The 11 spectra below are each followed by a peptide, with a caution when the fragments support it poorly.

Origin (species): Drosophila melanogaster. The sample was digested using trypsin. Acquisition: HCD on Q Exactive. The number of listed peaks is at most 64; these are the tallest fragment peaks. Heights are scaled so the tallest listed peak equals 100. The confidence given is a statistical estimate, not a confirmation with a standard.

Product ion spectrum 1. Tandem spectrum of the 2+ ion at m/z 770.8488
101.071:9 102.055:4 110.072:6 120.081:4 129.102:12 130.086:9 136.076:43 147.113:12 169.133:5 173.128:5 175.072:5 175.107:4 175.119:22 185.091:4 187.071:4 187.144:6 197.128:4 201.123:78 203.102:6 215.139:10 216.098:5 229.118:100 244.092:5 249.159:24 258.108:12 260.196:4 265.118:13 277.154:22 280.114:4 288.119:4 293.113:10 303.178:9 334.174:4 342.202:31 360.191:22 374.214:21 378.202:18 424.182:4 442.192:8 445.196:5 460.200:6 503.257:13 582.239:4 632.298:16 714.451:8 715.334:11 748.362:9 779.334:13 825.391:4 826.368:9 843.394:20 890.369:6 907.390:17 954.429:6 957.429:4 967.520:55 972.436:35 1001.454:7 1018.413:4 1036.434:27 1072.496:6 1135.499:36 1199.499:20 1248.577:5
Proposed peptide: DLLYEQM[+15.9949]EEAQR (confidence 0.99)
Observed mass: 1539.683 Da
Peaks accounted for: 101.071 imm(Q), 102.055 imm(E), 136.076 imm(Y), 175.119 y1, 201.123 a2, 229.118 b2, 249.159 internal LY-CO, 258.108 internal EQ, 265.118 internal YE-CO, 277.154 internal LY, 293.113 internal YE, 303.178 y2, 342.202 b3, 374.214 y3, 445.196 y7-H2O 2+, 503.257 y4, 632.298 y5, 715.334 y6-CH4SO, 779.334 y6, 843.394 y7-CH4SO, 890.369 y7-NH3, 907.390 y7, 972.436 y8-CH4SO, 1036.434 y8, 1135.499 y9-CH4SO, 1199.499 y9, 1248.577 y10-CH4SO

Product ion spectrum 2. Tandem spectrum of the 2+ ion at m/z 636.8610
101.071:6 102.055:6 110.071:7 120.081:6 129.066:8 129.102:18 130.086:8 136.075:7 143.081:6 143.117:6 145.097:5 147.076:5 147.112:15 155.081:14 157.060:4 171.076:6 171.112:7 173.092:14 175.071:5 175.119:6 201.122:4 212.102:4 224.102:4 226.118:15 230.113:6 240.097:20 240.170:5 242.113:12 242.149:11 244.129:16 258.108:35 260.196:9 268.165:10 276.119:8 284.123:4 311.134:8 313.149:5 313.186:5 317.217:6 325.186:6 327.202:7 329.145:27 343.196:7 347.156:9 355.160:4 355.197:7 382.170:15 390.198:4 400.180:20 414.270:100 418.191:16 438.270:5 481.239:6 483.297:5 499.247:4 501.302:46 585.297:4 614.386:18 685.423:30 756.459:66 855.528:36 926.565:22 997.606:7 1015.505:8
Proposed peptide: SSTAAVAAISPGIK (confidence 0.99)
Protein: Chromosomal protein D1 (D1, P22058)
Observed mass: 1271.707 Da
Peaks accounted for: 129.102 y1-H2O, 130.086 y1-NH3, 143.081 internal AA, 143.117 internal AV-CO, 145.097 internal TA-CO, 147.076 a2, 147.112 y1, 155.081 internal PG, 157.060 b2-H2O, 171.112 internal AV, 173.092 internal TA, 175.071 b2, 201.122 internal IS, 224.102 internal SPG-H2O, 226.118 internal TAA-H2O, 242.113 internal SPG, 242.149 internal AAV, 244.129 internal TAA, 258.108 b3-H2O, 260.196 y2, 268.165 internal PGI, 276.119 b3, 313.186 internal AAVA, 317.217 y3, 329.145 b4-H2O, 343.196 internal TAAV, 347.156 b4, 355.197 internal ISPG, 390.198 a5, 400.180 b5-H2O, 414.270 y4, 418.191 b5, 483.297 y5-H2O, 499.247 b6-H2O, 501.302 y5, 614.386 y6, 685.423 y7, 756.459 y8, 855.528 y9, 926.565 y10, 997.606 y11

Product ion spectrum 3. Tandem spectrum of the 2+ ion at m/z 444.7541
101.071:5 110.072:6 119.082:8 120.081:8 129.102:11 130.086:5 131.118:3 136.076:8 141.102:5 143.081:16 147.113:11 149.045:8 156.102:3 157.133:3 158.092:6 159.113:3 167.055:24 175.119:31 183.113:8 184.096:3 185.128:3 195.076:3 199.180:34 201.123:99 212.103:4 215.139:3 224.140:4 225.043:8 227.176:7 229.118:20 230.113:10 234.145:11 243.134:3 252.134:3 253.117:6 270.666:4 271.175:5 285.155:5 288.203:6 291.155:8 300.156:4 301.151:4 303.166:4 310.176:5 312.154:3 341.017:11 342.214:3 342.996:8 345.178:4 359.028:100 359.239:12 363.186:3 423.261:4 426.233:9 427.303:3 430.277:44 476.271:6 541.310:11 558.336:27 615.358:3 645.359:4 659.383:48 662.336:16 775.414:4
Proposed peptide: LIADLESK (confidence 0.90)
Protein: Kinesin-like kinetochore motor protein CENP-meta (cmet, Q9NCG0)
Observed mass: 887.494 Da
Peaks accounted for: 129.102 y1-H2O, 130.086 y1-NH3, 147.113 y1, 199.180 a2, 227.176 b2, 234.145 y2, 345.178 y3-H2O, 363.186 y3, 476.271 y4, 662.336 y6, 775.414 y7
Likely co-fragmented peptide: DLTQAALR, charge 2, m/z 444.25; its peaks: 175.119 y1, 229.118 b2, 288.203 y2, 359.239 y3, 430.277 y4, 558.336 y5, 659.383 y6

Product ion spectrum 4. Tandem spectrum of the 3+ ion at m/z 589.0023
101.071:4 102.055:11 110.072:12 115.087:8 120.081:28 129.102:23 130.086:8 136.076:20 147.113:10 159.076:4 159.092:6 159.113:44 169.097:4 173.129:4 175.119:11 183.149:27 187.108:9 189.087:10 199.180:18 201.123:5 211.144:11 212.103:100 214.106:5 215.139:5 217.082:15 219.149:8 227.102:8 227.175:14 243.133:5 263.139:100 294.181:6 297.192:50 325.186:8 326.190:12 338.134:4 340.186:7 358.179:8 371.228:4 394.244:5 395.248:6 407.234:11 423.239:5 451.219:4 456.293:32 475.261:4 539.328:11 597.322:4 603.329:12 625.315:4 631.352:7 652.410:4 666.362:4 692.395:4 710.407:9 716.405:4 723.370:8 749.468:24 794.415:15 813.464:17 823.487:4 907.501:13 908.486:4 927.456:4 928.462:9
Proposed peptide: LKEPELLEPLM[+15.9949]PAIR (confidence 0.90)
Protein: Coatomer subunit beta (betaCOP, P45437)
Observed mass: 1763.985 Da
Peaks accounted for: 102.055 imm(E), 175.119 y1, 371.228 b3, 407.234 y7 2+, 456.293 y4, 539.328 y5-CH4SO, 597.322 b5, 603.329 y5, 652.410 y6-CH4SO, 692.395 b6-H2O, 710.407 b6, 716.405 y6, 749.468 y7-CH4SO, 813.464 y7, 823.487 b7

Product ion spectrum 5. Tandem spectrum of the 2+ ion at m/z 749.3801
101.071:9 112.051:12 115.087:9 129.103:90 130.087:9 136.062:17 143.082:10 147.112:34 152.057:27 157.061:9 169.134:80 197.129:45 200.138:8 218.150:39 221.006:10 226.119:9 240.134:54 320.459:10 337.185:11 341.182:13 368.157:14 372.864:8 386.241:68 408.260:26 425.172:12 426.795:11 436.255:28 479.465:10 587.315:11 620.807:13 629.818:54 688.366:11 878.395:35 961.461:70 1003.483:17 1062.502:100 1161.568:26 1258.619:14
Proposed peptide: [-17.0265]-QKPVTGSETNSPAAK (confidence 0.99)
Observed mass: 1496.746 Da
Peaks accounted for: 101.071 imm(Q), 115.087 internal AA-CO, 129.103 y1-H2O, 130.087 y1-NH3, 143.082 internal AA, 147.112 y1, 169.134 internal PV-CO, 197.129 internal PV, 200.138 y2-H2O, 218.150 y2, 240.134 b2, 337.185 b3, 341.182 b7 2+, 386.241 y4, 408.260 a4, 436.255 b4, 587.315 y6, 620.807 y13-H2O 2+, 629.818 y13 2+, 688.366 y7, 961.461 y10, 1062.502 y11, 1161.568 y12, 1258.619 y13

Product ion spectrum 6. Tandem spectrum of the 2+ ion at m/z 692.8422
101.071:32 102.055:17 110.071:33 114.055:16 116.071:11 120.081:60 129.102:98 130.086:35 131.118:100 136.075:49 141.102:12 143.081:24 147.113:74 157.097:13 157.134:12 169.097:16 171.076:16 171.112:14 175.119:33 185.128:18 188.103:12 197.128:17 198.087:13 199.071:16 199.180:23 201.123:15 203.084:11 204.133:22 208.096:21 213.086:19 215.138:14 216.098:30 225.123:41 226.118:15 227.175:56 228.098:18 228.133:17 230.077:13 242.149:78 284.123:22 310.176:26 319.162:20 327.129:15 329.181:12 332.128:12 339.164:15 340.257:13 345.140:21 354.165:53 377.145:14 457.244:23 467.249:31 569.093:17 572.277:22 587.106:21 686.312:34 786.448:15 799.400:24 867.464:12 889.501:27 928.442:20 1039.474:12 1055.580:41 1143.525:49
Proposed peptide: LQSQEINDFYK (confidence 0.99)
Observed mass: 1383.670 Da
Peaks accounted for: 101.071 imm(Q), 102.055 imm(E), 120.081 imm(F), 129.102 y1-H2O, 130.086 y1-NH3, 136.075 imm(Y), 147.113 y1, 225.123 b2-NH3, 242.149 b2, 310.176 y2, 327.129 internal SQE-H2O, 329.181 b3, 345.140 internal SQE, 377.145 internal NDF, 457.244 b4, 572.277 y4, 686.312 y5, 799.400 y6, 928.442 b8, 1039.474 y8-NH3, 1143.525 y9

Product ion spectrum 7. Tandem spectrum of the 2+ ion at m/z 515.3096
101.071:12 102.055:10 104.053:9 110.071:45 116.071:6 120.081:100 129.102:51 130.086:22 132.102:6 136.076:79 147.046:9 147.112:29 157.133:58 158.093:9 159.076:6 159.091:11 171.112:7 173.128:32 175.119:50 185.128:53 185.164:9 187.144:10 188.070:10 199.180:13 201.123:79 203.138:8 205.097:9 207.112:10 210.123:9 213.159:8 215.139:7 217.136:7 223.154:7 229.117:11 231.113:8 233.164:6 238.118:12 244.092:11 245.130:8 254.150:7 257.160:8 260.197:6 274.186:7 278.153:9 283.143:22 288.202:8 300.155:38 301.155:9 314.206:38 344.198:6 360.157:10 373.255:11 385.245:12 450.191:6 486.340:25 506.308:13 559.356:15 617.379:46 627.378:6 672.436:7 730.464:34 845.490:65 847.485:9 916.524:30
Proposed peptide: LADLMLVVR (confidence 0.99)
Protein: Uncharacterized protein, isoform B (CG18546, Q86B99)
Observed mass: 1028.605 Da
Peaks accounted for: 104.053 imm(M), 157.133 a2, 158.093 y1-NH3, 175.119 y1, 185.128 b2, 257.160 y2-NH3, 274.186 y2, 300.155 b3, 344.198 internal MLV, 360.157 internal DLM, 373.255 y3, 486.340 y4, 506.308 parent-H2O 2+, 617.379 y5, 730.464 y6, 845.490 y7, 916.524 y8

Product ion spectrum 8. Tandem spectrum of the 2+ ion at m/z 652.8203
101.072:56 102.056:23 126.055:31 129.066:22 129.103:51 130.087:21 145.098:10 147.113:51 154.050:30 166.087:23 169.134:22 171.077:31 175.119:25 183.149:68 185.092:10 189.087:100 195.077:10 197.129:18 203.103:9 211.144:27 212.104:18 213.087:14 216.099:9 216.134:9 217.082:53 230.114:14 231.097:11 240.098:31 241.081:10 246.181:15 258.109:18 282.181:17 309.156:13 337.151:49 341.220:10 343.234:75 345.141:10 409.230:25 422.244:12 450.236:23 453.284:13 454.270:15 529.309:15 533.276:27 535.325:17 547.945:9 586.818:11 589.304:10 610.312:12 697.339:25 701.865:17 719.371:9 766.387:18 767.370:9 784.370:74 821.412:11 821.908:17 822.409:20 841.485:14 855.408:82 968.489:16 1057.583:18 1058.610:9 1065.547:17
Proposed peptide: [-17.0265]-QQPLASSSNPHR (confidence 0.99)
Protein: Protein CASC3 (btz, A0A0B4KH64)
Observed mass: 1303.626 Da
Peaks accounted for: 101.072 imm(Q), 175.119 y1, 212.104 a2, 240.098 b2, 282.181 internal PLA, 309.156 a3, 337.151 b3, 409.230 y3, 422.244 a4, 450.236 b4, 533.276 y10 2+, 610.312 y5, 697.339 y6, 784.370 y7, 855.408 y8, 968.489 y9, 1065.547 y10

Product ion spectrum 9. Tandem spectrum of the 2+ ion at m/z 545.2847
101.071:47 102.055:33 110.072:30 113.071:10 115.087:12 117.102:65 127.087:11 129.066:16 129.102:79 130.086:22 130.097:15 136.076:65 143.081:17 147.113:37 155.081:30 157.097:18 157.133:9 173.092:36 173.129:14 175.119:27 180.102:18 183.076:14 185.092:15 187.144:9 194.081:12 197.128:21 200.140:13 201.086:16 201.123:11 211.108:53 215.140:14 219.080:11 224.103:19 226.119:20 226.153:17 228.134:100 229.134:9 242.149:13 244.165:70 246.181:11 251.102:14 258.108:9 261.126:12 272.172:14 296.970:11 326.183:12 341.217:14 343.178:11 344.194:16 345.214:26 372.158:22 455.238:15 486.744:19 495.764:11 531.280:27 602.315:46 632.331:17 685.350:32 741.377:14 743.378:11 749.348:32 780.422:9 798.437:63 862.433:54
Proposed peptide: VQLM[+15.9949]AGETPK (confidence 0.99)
Protein: LD20667p (Zir, Q9VPI9)
Observed mass: 1088.555 Da
Peaks accounted for: 101.071 imm(Q), 102.055 imm(E), 129.102 y1-H2O, 130.086 y1-NH3, 147.113 y1, 200.140 a2, 211.108 b2-NH3, 226.153 y2-H2O, 228.134 b2, 244.165 y2, 258.108 internal AGE, 341.217 b3, 345.214 y3, 486.744 y9-H2O 2+, 531.280 y5, 602.315 y6, 685.350 y7-CH4SO, 749.348 y7, 798.437 y8-CH4SO, 862.433 y8

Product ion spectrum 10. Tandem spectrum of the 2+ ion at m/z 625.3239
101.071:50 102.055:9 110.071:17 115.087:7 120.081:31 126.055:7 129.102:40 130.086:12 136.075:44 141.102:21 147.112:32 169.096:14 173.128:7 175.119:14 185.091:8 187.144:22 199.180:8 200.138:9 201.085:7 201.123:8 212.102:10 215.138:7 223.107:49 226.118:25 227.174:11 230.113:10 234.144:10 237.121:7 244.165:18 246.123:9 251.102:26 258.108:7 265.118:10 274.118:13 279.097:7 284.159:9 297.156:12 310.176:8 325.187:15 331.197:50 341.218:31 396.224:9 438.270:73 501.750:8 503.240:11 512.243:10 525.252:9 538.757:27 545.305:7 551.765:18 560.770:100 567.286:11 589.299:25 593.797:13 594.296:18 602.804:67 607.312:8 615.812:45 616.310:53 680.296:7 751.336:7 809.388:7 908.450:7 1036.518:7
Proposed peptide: SYQELNALPSK (confidence 0.90)
Protein: RNA-binding protein 4F (Rnp4F, Q9W4D2)
Observed mass: 1248.633 Da
Peaks accounted for: 101.071 imm(Q), 102.055 imm(E), 129.102 y1-H2O, 130.086 y1-NH3, 136.075 imm(Y), 147.112 y1, 223.107 a2, 234.144 y2, 251.102 b2, 331.197 y3, 396.224 internal NALP, 616.310 parent-H2O 2+

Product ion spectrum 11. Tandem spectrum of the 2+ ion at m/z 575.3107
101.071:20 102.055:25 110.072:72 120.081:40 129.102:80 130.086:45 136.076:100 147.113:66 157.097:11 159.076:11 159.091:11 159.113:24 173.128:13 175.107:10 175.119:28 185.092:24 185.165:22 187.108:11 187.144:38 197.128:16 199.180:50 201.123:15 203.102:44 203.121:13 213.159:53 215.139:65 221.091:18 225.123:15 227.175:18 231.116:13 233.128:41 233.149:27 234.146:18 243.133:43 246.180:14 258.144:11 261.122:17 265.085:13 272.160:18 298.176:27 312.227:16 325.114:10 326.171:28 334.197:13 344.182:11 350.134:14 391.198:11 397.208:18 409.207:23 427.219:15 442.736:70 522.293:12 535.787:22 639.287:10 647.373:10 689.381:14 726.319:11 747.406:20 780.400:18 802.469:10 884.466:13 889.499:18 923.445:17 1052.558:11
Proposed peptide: LIEEFATAQK (confidence 0.60)
Observed mass: 1148.607 Da
Peaks accounted for: 101.071 imm(Q), 102.055 imm(E), 120.081 imm(F), 129.102 y1-H2O, 130.086 y1-NH3, 147.113 y1, 199.180 a2, 227.175 b2, 258.144 y2-NH3, 923.445 y8